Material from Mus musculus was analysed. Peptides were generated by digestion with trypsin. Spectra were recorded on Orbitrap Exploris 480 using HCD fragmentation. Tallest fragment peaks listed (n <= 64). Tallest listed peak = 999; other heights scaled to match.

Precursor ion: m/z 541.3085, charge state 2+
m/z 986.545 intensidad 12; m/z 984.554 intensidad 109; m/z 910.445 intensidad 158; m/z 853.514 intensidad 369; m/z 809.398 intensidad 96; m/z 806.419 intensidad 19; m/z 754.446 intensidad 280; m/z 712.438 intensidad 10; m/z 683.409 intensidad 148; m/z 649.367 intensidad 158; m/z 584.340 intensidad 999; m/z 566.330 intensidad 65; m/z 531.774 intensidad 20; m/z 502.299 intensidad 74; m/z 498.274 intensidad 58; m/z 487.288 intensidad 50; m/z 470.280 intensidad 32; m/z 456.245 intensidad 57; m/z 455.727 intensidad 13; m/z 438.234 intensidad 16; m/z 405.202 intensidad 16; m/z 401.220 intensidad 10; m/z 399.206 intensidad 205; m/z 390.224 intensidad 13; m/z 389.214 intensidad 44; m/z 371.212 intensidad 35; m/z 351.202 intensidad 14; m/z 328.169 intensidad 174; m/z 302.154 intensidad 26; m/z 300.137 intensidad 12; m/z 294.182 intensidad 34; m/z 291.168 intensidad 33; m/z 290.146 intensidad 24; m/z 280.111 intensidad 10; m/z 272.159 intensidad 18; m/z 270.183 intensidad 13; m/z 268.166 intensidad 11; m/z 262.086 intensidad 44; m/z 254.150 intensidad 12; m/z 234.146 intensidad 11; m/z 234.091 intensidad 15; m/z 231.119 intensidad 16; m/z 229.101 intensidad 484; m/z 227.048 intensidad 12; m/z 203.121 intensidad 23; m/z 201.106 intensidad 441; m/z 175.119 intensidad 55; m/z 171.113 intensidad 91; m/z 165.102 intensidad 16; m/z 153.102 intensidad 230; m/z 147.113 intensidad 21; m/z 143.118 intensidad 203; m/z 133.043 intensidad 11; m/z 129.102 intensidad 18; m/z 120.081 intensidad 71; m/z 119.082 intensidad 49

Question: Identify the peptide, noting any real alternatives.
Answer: PMVAVPPVGSK - 99%

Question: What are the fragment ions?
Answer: 147.113 [y1], 234.146 [y2], 291.168 [y3], 487.288 [y5], 584.340 [y6], 683.409 [y7], 754.446 [y8], 853.514 [y9], 984.554 [y10], 229.101 [b2], 328.169 [b3], 399.206 [b4], 498.274 [b5], 129.102 [y1-18], 566.330 [y6-18], 201.106 [a2], 371.212 [a4], 470.280 [a5], 143.118 [internal VA-28], 171.113 [internal VA], 254.150 [internal PVG], 268.166 [internal AVP], 270.183 [internal VAV], 294.182 [internal VPP], 302.154 [internal MVA], 351.202 [internal PPVG], 401.220 [internal MVAV], 438.234 [internal PPVGS]

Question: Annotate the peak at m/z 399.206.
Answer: That peak, m/z 399.206, is b4: the first 4 residues (PMVA), charge 1+.